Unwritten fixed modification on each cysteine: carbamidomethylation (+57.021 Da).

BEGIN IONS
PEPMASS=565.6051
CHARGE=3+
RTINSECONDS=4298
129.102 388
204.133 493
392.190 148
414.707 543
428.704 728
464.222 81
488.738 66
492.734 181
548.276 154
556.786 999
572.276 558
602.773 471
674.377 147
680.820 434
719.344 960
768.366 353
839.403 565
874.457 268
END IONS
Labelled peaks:
204.13 y2 +GK
392.19 y4 +GM
768.37 y8
839.40 y9 +A
488.74 y10^2 +H
572.28 b5
719.34 b6 +F
428.70 b7^2 +H
464.22 b8^2 +A
492.73 b9^2 +G
602.77 b11^2 +YG
680.82 b13^2 +VG
129.10 y1-18
Leading candidate: QRGTEFHAGYGVGMGK
Assignment confidence: high, 99%
Chemical formula: C73H111N23O22S; Theoretical neutral mass: 1693.7995 Da; Explained intensity: 72%; Bond coverage: 9 of 15; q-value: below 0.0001; Taxon: Pseudomonas putida; Neutral mass: 1693.793 Da; Residues the ladder does not order: Q1-E5, Y10-G11, G15-K16

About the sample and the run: This sample is of Pseudomonas putida KT2440 origin. Experimental condition: strain: PaW85 (KT2440 isogenic); material: whole cells; genotype: wild type; medium: M9 glucose + casamino acids; time: mid-log phase. Protease for the digest: trypsin. MS instrument: LTQ Orbitrap XL.